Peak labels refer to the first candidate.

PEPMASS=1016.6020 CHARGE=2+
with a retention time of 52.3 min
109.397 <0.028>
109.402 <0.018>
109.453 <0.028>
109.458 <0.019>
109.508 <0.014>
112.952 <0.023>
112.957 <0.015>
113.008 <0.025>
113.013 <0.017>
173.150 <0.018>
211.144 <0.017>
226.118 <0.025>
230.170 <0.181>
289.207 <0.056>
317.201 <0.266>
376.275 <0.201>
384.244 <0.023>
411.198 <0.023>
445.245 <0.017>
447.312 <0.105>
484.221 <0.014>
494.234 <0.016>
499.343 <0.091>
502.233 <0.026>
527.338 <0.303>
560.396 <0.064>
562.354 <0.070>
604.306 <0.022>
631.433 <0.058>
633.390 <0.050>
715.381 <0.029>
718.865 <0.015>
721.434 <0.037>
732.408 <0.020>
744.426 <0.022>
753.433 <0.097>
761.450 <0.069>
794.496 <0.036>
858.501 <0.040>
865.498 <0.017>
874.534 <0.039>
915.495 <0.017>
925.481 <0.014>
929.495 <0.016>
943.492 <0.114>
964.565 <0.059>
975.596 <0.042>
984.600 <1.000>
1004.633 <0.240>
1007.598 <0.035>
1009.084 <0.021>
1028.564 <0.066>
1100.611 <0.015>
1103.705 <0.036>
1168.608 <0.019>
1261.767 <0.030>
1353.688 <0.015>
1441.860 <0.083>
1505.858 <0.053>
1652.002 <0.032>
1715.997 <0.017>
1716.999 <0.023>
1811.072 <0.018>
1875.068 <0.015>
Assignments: 211.144 = PL internal | 230.170 = whole tag | 289.207 = a1 | 317.201 = b1 | 376.275 = y1 | 445.245 = PLYA internal | 447.312 = y2 | 499.343 = a3 | 502.233 = PM[Oxidation]GTV internal | 527.338 = b3 | 560.396 = y3 | 631.433 = y4 | 721.434 = y12-CH4SO++ | 744.426 = y12-H2O++ | 753.433 = y12++ | 794.496 = y5 | 858.501 = y14++ | 865.498 = b7-CH4SO | 929.495 = b7 | 964.565 = b8-CH4SO | 984.600 = p-CH4SO++ | 1004.633 = y7 | 1007.598 = p-H2O++ | 1028.564 = b8 | 1103.705 = y8 | 1261.767 = y10 | 1441.860 = y12-CH4SO | 1505.858 = y12 | 1652.002 = y14-CH4SO | 1715.997 = y14 | 1716.999 = y14 isotope
First choice: [TMT6plex]-SPLPM[Oxidation]GTVPLYALAK[TMT6plex]
Certainty: near certain
Monoisotopic mass: 2031.1844 Da
Precursor mass error: +2.5 ppm
Cleavages seen: 10 of 14
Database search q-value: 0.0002
Precursor neutral mass: 2031.189 Da
Stretches of unproven order: P2-L3, P4-M5, G6-T7, P9-L10

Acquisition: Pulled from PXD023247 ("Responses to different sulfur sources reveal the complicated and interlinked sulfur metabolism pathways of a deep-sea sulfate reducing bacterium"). Material from Oceanidesulfovibrio marinus was analysed. Experimental condition: run type: fraction series; strain: CS1; material: cells. Proteins were proteolysed with trypsin. Fragmentation by HCD; spectra measured on Q Exactive Plus.